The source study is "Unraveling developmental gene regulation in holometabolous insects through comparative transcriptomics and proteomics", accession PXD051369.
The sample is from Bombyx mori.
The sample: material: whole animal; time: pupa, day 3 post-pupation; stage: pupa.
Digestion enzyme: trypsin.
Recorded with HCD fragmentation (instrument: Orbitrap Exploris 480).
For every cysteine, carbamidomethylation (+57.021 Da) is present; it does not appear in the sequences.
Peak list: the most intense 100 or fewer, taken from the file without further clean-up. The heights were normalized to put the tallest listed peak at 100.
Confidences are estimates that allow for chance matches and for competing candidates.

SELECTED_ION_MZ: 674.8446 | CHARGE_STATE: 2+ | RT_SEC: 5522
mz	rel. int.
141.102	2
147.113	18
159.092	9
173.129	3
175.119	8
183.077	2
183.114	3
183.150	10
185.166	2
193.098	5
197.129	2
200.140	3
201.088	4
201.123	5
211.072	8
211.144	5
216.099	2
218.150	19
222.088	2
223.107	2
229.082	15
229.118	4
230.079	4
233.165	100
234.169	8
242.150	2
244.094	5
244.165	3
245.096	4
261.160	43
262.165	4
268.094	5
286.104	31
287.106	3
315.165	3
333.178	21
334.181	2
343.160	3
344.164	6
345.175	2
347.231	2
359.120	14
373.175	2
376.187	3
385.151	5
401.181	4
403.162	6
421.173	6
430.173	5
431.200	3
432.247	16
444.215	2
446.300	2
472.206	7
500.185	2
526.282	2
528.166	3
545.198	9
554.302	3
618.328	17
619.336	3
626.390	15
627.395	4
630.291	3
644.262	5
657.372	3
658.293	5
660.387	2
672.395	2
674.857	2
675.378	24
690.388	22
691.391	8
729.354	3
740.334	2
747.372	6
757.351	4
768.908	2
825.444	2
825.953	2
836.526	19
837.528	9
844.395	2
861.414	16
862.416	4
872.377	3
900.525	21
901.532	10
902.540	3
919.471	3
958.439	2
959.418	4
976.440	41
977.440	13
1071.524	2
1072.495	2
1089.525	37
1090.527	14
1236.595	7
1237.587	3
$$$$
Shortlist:
* (+42.01)-ADGYPLPM(+15.99)VSIK, probability 0.75
Assigned peaks: 147.113 (y1), 201.088 (a2), 211.072 (b2-H2O), 229.082 (b2), 268.094 (b3-H2O), 286.104 (b3), 287.106 (b3 M+1), 347.231 (y3), 446.300 (y4), 618.328 (y11++), 626.390 (y6-CH4SO), 627.395 (y6-CH4SO M+1), 690.388 (y6), 691.391 (y6 M+1), 836.526 (y8-CH4SO), 837.528 (y8-CH4SO M+1), 900.525 (y8), 901.532 (y8 M+1), 902.540 (y8 M+2)